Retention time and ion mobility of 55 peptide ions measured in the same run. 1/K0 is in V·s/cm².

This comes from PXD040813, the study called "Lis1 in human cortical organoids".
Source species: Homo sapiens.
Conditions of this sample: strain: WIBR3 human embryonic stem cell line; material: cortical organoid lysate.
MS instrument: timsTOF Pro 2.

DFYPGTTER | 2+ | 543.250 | 26.5 min | 0.829
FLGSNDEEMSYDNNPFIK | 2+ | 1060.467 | 63.1 min | 1.135
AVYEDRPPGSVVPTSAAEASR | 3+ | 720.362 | 36.2 min | 0.868
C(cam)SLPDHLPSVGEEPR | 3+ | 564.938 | 47.1 min | 0.783
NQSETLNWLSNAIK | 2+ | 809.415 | 63.9 min | 1.022
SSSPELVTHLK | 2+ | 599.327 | 22.5 min | 0.907
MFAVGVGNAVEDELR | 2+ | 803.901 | 61.9 min | 0.998
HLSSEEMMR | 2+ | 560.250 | 12.8 min | 0.862
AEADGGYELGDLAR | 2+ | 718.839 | 44.0 min | 0.952
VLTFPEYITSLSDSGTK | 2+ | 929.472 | 72.2 min | 1.093
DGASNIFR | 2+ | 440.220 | 25.9 min | 0.755
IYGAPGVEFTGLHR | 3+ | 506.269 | 48.4 min | 0.819
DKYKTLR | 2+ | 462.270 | 3.0 min | 0.777
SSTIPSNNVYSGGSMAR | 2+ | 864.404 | 32.1 min | 1.015
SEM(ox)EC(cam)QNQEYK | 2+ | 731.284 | 16.5 min | 0.926
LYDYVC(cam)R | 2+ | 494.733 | 26.4 min | 0.809
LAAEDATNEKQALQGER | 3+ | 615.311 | 23.7 min | 0.847
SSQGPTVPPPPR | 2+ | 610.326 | 21.1 min | 0.846
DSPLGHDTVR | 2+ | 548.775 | 14.3 min | 0.846
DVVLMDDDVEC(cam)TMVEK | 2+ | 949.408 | 51.2 min | 1.075
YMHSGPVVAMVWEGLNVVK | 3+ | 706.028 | 99.4 min | 0.872
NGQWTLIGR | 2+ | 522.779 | 41.9 min | 0.815
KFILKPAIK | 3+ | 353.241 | 27.6 min | 0.706
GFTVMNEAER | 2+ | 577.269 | 31.1 min | 0.860
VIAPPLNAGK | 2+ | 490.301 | 29.9 min | 0.806
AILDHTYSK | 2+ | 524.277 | 14.8 min | 0.841
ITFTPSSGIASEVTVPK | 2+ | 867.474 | 58.0 min | 1.056
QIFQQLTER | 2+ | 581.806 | 40.3 min | 0.864
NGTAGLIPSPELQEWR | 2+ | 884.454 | 62.8 min | 1.051
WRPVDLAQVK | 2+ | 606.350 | 42.0 min | 0.919
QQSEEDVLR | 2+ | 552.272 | 16.0 min | 0.855
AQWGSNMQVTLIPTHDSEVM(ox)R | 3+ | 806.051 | 54.7 min | 0.964
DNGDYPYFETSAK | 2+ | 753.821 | 41.4 min | 0.966
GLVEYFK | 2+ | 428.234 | 42.7 min | 0.742
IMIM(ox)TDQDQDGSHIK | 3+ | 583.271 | 24.7 min | 0.809
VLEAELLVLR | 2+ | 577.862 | 64.8 min | 0.865
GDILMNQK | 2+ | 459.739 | 18.2 min | 0.776
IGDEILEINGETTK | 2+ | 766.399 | 50.2 min | 0.991
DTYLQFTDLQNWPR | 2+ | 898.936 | 74.8 min | 1.101
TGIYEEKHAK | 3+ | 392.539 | 3.8 min | 0.696
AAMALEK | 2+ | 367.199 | 10.9 min | 0.687
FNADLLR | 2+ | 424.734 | 38.7 min | 0.750
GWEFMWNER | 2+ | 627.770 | 62.3 min | 0.872
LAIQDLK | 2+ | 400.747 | 29.4 min | 0.737
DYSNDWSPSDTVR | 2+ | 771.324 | 41.3 min | 0.960
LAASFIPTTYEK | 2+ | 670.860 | 50.9 min | 0.935
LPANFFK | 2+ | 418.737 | 40.9 min | 0.734
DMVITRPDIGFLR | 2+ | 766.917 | 62.3 min | 0.999
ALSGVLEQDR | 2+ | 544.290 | 28.7 min | 0.839
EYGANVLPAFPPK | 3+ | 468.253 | 48.1 min | 0.795
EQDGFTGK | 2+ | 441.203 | 6.3 min | 0.751
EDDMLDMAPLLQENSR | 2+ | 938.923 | 70.4 min | 1.069
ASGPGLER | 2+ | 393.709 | 7.6 min | 0.717
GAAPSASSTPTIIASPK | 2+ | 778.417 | 35.7 min | 1.010
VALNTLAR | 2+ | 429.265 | 25.8 min | 0.766